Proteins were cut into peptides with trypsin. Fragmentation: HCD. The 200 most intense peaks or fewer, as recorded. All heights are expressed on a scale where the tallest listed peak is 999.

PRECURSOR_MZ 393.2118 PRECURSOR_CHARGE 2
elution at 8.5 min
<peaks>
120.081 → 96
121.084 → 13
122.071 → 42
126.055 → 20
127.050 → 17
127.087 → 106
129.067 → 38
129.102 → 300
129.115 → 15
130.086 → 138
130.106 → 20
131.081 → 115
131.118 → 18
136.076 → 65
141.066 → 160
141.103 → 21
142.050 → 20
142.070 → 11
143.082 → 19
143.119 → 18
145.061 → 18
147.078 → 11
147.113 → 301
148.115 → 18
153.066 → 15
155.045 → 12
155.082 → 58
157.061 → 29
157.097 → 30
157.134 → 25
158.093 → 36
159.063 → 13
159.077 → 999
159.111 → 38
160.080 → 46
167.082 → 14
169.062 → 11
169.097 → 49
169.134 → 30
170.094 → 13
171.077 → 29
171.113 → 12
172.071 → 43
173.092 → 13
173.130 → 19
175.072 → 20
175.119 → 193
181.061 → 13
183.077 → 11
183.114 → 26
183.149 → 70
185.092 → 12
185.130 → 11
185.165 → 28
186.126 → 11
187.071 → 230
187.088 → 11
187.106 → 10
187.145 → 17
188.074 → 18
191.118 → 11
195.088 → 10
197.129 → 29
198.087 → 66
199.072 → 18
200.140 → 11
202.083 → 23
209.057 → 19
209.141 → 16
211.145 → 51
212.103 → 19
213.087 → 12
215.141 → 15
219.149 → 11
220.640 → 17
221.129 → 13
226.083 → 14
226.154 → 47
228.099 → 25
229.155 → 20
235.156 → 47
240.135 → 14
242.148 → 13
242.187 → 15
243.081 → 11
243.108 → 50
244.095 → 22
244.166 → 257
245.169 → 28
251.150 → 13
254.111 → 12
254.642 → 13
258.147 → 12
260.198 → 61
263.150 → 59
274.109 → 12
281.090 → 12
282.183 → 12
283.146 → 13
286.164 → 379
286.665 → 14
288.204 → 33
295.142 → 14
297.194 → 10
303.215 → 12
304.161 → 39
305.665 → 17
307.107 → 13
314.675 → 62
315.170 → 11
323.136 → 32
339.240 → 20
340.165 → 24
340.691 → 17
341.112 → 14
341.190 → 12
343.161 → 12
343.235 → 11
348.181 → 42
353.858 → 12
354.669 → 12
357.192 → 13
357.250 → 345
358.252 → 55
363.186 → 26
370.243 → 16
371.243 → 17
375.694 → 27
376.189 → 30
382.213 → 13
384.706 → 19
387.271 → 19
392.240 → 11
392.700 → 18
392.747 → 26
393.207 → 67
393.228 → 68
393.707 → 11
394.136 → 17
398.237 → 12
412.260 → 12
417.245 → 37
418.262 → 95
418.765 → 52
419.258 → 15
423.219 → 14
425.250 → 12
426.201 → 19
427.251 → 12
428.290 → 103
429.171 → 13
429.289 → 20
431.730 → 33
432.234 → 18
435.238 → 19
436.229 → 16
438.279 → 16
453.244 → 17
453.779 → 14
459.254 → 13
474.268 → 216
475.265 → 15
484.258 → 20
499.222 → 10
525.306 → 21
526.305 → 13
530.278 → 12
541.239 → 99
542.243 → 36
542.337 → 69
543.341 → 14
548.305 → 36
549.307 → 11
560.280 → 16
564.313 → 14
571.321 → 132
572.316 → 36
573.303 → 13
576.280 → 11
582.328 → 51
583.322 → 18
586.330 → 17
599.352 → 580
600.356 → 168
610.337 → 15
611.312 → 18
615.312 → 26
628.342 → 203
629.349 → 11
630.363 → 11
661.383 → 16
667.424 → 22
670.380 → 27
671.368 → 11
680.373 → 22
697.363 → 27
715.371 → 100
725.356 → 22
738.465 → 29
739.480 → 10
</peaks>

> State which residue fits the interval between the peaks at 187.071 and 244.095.
The difference is 57.024, which corresponds to glycine (G), residue mass 57.021.

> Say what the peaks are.
147.113 -> y1 +K; 260.198 -> y2 +L; 357.250 -> y3 +P; 428.290 -> y4 +A; 542.337 -> y5 +N; 599.352 -> y6 +G; 670.380 -> y7 +A; 187.071 -> b2 +DA; 244.095 -> b3 +G; 429.171 -> b5 +NA; 129.102 -> y1-H2O; 130.086 -> y1-NH3; 242.187 -> y2-H2O; 339.240 -> y3-H2O; 525.306 -> y5-NH3; 582.328 -> y6-NH3; 169.062 -> b2-H2O; 226.083 -> b3-H2O; 341.112 -> b4-NH3; 159.077 -> a2; 243.108 -> internal-AGN; 282.183 -> internal-APL; 130.106 -> y1-H2O M+1; 148.115 -> y1 M+1; 160.080 -> a2 M+1; 358.252 -> y3 M+1; 526.305 -> y5-NH3 M+1; 543.341 -> y5 M+1; 600.356 -> y6 M+1

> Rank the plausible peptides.
DAGNAPLK
Probability correct: 99%
Likely also present: ASGPGLER, 2+, precursor 393.71. Ions: 175.119 -> y1; 304.161 -> y2; 417.245 -> y3; 474.268 -> y4; 571.321 -> y5; 628.342 -> y6; 715.371 -> y7